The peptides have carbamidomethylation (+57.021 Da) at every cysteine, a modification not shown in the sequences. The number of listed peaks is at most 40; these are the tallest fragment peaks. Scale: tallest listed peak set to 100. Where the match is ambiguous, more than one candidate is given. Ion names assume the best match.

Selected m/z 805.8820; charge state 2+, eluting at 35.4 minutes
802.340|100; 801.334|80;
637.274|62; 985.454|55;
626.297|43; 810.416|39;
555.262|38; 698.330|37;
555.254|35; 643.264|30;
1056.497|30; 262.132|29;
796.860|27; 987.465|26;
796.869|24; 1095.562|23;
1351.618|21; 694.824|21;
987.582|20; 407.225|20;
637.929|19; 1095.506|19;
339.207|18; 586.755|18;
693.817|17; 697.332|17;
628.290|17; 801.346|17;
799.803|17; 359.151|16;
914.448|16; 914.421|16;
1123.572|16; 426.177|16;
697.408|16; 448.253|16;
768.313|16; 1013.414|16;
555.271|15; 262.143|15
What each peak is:
y7	801.334
y12(2+)	637.274
y9	985.454
b6	626.297
b8	810.416
b5	555.262
y5	643.264
y10	1056.497
p-H2O(2+)	796.869
y11-H2O	1095.506
y13(2+)	693.817
b7	697.332
y3-H2O	359.151
y8	914.421
y2	262.143
Best hit: (-17.03)-QLLCGAAIGTHEDDK
Posterior probability: 0.99
Other candidates: none
Modified residues: cyclisation to pyroglutamate on the N-terminus | Precursor mass error: +5.5 ppm | Cleavages seen: 8 of 14 | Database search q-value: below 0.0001 | Protein match: Inosine-5'-monophosphate dehydrogenase 2 (IMPDH2, P12268) | Residues: 243-257 | Observed mass: 1609.749 Da | Order not shown by the fragments: Q1-L2, C4-G5, G9-T10, H11-D13, D14-K15

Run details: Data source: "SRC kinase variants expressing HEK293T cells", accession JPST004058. Sample species: Homo sapiens. Recorded for this sample: strain: HEK293T; material: cell lysate; extract: TiO2 phosphopeptide enrichment. Proteins were cut into peptides with trypsin.